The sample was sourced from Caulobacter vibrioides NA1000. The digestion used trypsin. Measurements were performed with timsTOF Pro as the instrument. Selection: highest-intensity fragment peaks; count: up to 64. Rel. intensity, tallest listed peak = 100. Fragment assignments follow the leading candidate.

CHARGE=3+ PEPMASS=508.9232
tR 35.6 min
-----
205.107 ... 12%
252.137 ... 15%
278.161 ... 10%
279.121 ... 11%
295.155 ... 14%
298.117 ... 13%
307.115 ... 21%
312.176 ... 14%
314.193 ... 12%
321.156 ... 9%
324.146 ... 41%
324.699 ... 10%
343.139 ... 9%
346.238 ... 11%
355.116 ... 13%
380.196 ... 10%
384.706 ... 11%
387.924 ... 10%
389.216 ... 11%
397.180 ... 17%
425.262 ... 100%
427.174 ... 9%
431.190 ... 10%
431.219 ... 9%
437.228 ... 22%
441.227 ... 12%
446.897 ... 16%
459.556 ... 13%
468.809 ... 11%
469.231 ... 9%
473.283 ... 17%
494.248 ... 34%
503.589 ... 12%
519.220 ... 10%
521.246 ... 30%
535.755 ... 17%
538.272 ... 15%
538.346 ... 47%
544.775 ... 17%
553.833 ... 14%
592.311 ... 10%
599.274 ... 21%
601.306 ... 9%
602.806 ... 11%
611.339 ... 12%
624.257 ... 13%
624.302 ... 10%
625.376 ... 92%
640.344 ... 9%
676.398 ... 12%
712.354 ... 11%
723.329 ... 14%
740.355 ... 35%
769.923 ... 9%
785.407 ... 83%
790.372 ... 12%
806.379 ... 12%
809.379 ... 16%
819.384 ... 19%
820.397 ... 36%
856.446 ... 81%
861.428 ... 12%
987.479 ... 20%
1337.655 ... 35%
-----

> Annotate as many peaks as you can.
312.176 y2+, 425.262 y3+, 538.346 y4+, 625.376 y5+, 785.407 y6+, 856.446 y7+, 987.479 y8+, 494.248 y8++, 544.775 y9++, 601.306 y10++, 446.897 y11+++, 324.146 b2+, 437.228 b3+, 538.272 b4+, 740.355 b6+, 295.155 y2-NH3+, 592.311 y10-H2O++, 712.354 a6+

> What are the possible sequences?
WHITMAC[+57.0215]SILHR - very high